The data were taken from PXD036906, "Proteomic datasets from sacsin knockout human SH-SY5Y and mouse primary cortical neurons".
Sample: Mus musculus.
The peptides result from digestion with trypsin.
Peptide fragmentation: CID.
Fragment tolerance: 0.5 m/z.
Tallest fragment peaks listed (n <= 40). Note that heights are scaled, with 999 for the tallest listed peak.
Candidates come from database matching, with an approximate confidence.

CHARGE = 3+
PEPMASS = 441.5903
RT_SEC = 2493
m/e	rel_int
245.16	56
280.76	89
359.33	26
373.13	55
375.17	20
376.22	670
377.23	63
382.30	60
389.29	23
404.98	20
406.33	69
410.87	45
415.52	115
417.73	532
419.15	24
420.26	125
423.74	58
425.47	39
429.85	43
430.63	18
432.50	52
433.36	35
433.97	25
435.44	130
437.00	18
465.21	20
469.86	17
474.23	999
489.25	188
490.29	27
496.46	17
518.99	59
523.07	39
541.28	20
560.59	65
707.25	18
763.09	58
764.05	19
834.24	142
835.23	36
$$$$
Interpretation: (+229.16)-TESSEALK(+229.16)
ID confidence: 90%
Other candidates: (+229.16)-MSWEALK(+229.16) - 5%
PTMs: a TMT 6/10/11-plex tag on the N-terminus and a TMT 6/10/11-plex tag on K8
Calculated mass: 1321.7495 Da
Precursor mass error: -0.3 ppm
Intensity explained: 74%
From protein: Microtubule-associated protein 1A (Map1a, Q9QYR6)
Protein positions: 382-389
Species: Mus musculus
Ion assignments, assuming the first:
474.23 → b7²⁺
376.22 → y1
417.73 → b6²⁺
489.25 → y2
834.24 → b6
435.44 → parent-H2O³⁺
280.76 → y3²⁺
377.23 → y1+i
382.30 → b5²⁺
245.16 → y2²⁺
373.13 → b5-H2O²⁺
835.23 → b6+i
490.29 → y2+i